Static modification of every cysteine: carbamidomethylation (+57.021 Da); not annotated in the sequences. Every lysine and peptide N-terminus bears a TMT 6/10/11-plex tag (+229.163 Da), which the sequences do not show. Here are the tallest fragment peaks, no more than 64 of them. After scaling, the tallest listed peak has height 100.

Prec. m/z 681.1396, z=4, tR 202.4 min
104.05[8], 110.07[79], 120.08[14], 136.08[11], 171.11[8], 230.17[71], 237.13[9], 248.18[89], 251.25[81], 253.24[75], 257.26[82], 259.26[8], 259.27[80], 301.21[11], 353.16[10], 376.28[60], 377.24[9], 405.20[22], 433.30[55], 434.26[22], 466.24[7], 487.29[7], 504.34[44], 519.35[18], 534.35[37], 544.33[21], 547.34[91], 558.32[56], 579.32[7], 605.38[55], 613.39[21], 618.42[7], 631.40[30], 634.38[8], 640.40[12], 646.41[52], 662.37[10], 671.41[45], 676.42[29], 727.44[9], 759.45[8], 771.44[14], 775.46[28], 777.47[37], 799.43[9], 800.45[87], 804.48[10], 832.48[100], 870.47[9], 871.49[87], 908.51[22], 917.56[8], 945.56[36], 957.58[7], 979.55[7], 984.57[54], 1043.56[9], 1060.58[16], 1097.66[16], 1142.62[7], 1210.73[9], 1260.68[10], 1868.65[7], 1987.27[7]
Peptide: AWAIEALILTNHVSIDNPTGK
Probability: 0.99
Modified residues: only the fixed ones
Chemical formula: C118[13C]8H203N29[15N]2O35
Theoretical neutral mass: 2720.5267 Da
Precursor mass error: +1.0 ppm
Explained intensity: 39%
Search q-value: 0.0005
Assignments:
110.07	imm H
230.17	tag ion
301.21	b1
353.16	int TNH
376.28	y1
433.30	y2
466.24	int LTNH
487.29	b2
534.35	y3
558.32	b3
613.39	y4-H2O
631.40	y4
671.41	b4
800.45	b5
871.49	b6
984.57	b7
1043.56	y8-NH3
1060.58	y8
1097.66	b8
1142.62	y9-NH3
1210.73	b9

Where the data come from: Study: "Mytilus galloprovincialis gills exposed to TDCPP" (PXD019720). The material is from Mytilus galloprovincialis. Recorded for this sample: run type: fraction series; material: gills; mixed conditions: control, solvent control (acetone) and TDCPP 10 µg/L at 7 and 28 days; extract: high pH reversed-phase peptide fraction; fraction: fraction 8. Digestion: trypsin. Acquired on LTQ Orbitrap Elite.